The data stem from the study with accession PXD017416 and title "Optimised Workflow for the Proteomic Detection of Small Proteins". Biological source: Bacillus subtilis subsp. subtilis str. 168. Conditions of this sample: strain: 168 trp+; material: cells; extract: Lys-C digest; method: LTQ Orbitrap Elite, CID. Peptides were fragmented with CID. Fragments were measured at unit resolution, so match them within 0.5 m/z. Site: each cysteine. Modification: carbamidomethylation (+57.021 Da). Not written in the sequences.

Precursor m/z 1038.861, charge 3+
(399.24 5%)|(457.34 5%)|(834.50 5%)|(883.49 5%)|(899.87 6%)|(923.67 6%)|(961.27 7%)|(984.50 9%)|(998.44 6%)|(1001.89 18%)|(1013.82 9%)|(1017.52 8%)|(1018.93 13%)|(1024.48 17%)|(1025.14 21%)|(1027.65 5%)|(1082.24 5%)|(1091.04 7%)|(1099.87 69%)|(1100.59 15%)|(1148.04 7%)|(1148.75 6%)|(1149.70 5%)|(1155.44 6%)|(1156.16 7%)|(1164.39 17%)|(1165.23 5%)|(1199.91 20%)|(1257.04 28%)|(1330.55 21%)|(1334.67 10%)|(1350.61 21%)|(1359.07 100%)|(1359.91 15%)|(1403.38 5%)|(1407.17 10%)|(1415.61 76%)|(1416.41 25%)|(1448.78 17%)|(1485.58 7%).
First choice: [Carbamyl]-NKLGFNAEPVRLGQVNGETQYALDYFK
Estimated confidence: 0.55
Competing matches: NK[Carbamyl]LGFNAEPVRLGQVNGETQYALDYFK (prob. 0.30)
Too few site-determining ions to place the modification firmly.
Species: Bacillus subtilis
Explained peaks (top candidate): [(399.24, "b3"), (457.34, "y3"), (923.67, "y16++"), (984.50, "b18++ or b26-H2O+++"), (1001.89, "y17++"), (1099.87, "y19++"), (1148.75, "y9"), (1149.70, "y9 isotope"), (1164.39, "y20++"), (1199.91, "y21++"), (1257.04, "y22++"), (1330.55, "y23++"), (1334.67, "y11"), (1359.07, "y24++"), (1415.61, "y25++"), (1448.78, "y12")]